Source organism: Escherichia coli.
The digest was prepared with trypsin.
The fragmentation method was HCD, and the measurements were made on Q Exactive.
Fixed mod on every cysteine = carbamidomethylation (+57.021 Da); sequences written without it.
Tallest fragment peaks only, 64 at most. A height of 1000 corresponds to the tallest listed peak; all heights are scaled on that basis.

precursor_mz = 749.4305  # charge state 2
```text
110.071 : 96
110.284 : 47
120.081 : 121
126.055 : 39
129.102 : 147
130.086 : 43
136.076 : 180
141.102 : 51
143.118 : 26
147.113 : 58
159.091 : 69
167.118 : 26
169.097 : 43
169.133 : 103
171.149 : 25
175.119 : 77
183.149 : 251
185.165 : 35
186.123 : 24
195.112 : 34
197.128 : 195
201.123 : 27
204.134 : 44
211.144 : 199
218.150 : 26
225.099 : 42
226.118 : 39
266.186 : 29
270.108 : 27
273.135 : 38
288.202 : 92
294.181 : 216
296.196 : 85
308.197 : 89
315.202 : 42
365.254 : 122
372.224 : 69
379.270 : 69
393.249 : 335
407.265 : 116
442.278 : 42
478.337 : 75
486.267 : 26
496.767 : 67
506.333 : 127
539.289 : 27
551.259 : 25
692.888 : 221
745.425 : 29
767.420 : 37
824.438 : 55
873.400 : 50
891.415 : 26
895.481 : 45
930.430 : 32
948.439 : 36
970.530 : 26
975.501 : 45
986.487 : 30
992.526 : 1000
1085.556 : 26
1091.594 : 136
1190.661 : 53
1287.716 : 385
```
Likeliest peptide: LPPVVPAGPNNPLGR
Probability: 99%
PTMs: none
Molecular formula: C68H112N20O18
Share of listed intensity explained: 71%
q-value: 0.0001
From protein: Probable L,D-transpeptidase YnhG (ynhG, P76193)
Neutral mass: 1496.846 Da
Annotated peaks: [(992.526, "y10"), (1287.716, "y13"), (393.249, "internal PPVV"), (183.149, "a2"), (692.888, "y14²⁺"), (294.181, "internal PPV"), (211.144, "b2"), (197.128, "internal PV"), (1091.594, "y11"), (506.333, "b5"), (407.265, "b4"), (169.133, "internal PV-CO"), (308.197, "b3"), (296.196, "internal PVV"), (175.119, "y1"), (478.337, "a5"), (379.270, "a4"), (496.767, "y10²⁺"), (824.438, "y8"), (1190.661, "y12"), (141.102, "internal PA-CO"), (895.481, "y9"), (975.501, "y10-NH3"), (169.097, "internal PA"), (442.278, "y4"), (226.118, "internal PAG"), (767.420, "y7"), (195.112, "internal PP"), (539.289, "y5-NH3"), (167.118, "internal PP-CO"), (551.259, "internal PAGPNN")]